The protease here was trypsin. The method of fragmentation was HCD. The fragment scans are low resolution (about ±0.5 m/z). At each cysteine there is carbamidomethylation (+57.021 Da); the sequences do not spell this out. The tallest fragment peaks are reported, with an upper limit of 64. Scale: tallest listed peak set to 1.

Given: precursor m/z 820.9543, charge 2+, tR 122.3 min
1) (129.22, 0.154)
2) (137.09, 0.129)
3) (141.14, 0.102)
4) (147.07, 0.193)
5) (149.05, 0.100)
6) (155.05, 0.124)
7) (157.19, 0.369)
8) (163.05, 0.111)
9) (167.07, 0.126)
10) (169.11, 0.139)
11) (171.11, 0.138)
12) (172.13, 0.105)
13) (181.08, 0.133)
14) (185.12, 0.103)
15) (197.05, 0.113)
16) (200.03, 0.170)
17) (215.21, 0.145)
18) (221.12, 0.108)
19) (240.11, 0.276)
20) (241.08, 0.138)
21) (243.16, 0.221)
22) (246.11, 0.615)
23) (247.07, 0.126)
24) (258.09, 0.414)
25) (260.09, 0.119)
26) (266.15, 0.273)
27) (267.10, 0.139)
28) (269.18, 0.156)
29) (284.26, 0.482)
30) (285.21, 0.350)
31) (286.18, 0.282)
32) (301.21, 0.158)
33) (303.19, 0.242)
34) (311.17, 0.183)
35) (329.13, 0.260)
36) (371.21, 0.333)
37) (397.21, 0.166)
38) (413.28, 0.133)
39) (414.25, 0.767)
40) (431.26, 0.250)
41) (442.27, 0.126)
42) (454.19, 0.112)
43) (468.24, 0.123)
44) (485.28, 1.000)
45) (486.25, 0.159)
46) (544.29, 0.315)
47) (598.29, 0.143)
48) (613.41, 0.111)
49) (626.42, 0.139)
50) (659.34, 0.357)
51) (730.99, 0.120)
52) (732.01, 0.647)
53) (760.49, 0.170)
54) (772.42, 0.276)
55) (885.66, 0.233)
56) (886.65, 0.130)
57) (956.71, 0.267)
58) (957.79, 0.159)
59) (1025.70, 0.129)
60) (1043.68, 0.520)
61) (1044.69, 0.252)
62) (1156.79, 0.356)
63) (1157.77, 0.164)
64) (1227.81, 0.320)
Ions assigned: 129.22 (a1 or y1-H2O); 147.07 (y1); 157.19 (b1); 258.09 (a2); 266.15 (y2-H2O); 284.26 (y2); 286.18 (b2); 397.21 (b3-NH3); 413.28 (y3-H2O); 414.25 (b3); 431.26 (y3); 468.24 (b4-NH3); 485.28 (b4); 486.25 (b4 isotope); 544.29 (y4); 598.29 (b5); 659.34 (y5); 772.42 (y6); 885.66 (y7); 886.65 (y7 isotope); 956.71 (y8); 957.79 (y8 isotope); 1043.68 (y9); 1044.69 (y9 isotope); 1156.79 (y10); 1157.77 (y10 isotope); 1227.81 (y11)
Peptide call: [Carbamyl]-LEQAISALIDLFHK
Confidence: 90%
Modifications: carbamylation on the N-terminus; Mass error: +0.4 ppm; Bond coverage: 13 of 13; Precursor neutral mass: 1639.894 Da